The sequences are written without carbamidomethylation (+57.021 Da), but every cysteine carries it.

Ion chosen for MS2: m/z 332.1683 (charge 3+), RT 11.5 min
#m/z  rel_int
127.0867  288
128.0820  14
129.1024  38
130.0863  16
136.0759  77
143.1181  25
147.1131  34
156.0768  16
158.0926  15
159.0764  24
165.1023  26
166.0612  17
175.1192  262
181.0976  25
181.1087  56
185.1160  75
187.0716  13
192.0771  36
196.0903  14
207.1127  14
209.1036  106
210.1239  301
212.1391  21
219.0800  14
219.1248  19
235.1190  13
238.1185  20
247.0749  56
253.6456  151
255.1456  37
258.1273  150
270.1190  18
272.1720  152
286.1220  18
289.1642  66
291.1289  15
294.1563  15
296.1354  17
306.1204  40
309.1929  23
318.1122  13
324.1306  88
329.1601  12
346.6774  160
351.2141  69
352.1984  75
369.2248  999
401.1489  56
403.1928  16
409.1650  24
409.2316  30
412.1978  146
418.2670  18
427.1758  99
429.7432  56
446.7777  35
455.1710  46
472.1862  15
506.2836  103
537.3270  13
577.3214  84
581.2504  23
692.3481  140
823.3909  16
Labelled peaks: y3 369.2248, y1 175.1192, y6^2+ 346.6774, y2 272.1720, y4^2+ 253.6456, y7^2+ 412.1978, y6 692.3481, int(AH) 209.1036, y4 506.2836, int(DAH) 324.1306, y5 577.3214, y3-NH3 352.1984, y3^2+ 185.1160, y3-H2O 351.2141, y5^2+ 289.1642, int(MD) 247.0749, b3-NH3 401.1489, int(AH-CO) 181.1087, int(MDAH) 455.1710, y2-NH3 255.1456, int(DA-CO) 159.0764, b2-NH3 286.1220, y7 823.3909, y7-H2O^2+ 403.1928, b4-NH3 472.1862, y1-NH3 158.0926, int(MD-CO) 219.0800, int(DA) 187.0716, int(MDA) 318.1122, int(HP) 235.1190
Best match: [+43.0058]-KMDAHPPR (very high)
Monoisotopic mass: 993.4814 Da; Precursor error: +1.6 ppm; Explained intensity: 66%; Protein match: Gelsolin (GSN, P06396); Taxon: Homo sapiens; Order not shown by the fragments: none

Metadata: Source species: Homo sapiens. Sample conditions: clinical group: histologically normal; time: adult; material: monocytes; extract: basic reversed-phase peptide fractionation; method: basic reversed-phase fractionation, LTQ Orbitrap Elite; fraction: 11. Protease used: trypsin. Fragmented by HCD.